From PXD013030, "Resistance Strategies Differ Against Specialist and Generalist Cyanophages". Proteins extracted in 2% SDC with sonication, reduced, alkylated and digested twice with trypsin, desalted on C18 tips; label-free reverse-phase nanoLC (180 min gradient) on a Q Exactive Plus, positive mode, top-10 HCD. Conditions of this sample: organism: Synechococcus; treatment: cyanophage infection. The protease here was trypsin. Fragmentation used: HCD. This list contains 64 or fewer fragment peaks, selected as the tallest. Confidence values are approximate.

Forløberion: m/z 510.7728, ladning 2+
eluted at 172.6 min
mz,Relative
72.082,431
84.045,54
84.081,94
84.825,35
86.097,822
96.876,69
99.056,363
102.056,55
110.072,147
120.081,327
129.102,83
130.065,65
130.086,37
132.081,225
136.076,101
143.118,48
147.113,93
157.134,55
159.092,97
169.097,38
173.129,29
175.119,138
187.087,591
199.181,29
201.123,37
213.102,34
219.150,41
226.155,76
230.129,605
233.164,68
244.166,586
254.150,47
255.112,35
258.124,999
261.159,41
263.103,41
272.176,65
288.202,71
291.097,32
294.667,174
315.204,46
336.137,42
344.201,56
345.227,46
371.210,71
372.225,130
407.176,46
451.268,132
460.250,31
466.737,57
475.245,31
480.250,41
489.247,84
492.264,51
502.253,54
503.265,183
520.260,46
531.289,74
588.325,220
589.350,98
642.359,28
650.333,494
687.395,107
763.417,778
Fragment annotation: 147.113 [y1], 244.166 [y2], 315.204 [y3], 372.225 [y4], 503.265 [y5], 650.333 [y6], 763.417 [y7], 258.124 [b2], 371.210 [b3], 129.102 [y1-18], 130.086 [y1-17], 226.155 [y2-18], 466.737 [y8-17^2], 230.129 [a2], 502.253 [p-17^2], 169.097 [AP internal], 233.164 [LF-28 internal], 261.159 [LF internal], 336.137 [FMG internal], 407.176 [FMGA internal], 84.081 [immonium K-17], 86.097 [immonium L/I], 120.081 [immonium F], 159.092 [immonium W]
Best match: AWLFMGAPK (0.99)
Mods: none
Molecular formula: C50H73N11O10S
Calculated mass: 1019.5263 Da
Share of listed intensity explained: 59%
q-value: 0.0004